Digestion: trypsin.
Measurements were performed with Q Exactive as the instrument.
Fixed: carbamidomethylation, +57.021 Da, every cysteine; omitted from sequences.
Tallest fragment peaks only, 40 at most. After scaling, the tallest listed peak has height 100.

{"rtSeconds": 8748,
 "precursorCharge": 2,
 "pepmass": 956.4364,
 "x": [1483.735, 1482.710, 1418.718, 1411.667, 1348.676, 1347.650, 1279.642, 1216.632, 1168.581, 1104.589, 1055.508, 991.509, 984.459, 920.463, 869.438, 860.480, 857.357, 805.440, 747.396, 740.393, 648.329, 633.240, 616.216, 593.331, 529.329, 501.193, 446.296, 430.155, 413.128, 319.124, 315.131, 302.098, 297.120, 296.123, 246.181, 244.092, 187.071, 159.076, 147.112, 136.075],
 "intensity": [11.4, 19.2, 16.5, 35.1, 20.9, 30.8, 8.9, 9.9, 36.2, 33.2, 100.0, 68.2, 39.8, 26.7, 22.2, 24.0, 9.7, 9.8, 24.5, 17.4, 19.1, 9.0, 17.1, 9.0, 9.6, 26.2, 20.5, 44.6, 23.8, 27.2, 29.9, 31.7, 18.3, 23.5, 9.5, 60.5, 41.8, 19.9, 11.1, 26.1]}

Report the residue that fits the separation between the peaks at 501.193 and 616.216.
The gap is 115.023, which matches aspartate (D), residue mass 115.027.

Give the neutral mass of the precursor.
1910.858 Da, found by subtracting 1.00728 from the m/z and multiplying the difference by 2.

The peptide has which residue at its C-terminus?
Lysine [K].

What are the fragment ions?
y1 +K = 147.112, y2 +V = 246.181, y4 +SL = 446.296, y5 +M[Oxidation] = 593.331, y6 +F = 740.393, y7 +E = 869.438, y8 +D = 984.459, y9 +A = 1055.508, y10 +I = 1168.581, y12 +DQ = 1411.667, y13 +A = 1482.710, b2 +DA = 187.071, b3 +D = 302.098, b4 +Q = 430.155, b5 +A = 501.193, b6 +D = 616.216, b8 +QI = 857.357, y5-CH4SO = 529.329, y7-CH4SO = 805.440, y8-CH4SO = 920.463, y9-CH4SO = 991.509, y10-CH4SO = 1104.589, y13-CH4SO = 1418.718, b4-NH3 = 413.128, a2 = 159.076, DQ internal = 244.092, ADQ internal = 315.131

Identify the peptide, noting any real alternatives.
DADQADQIADEFM[Oxidation]SLVK
Match confidence: almost certain, 99%
Close rivals: nothing close

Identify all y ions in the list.
y1, y2, y4, y5, y6, y7, y8, y9, y10, y12 and y13.

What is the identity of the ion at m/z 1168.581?
At m/z 1168.581: y10, corresponding to the last 10 residues (IADEFMSLVK), charge 1+.

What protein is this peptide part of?
Peroxisomal bifunctional enzyme (MEDL_8554, A0A8S3QAR5), residues 203 to 219.

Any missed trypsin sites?
It has none.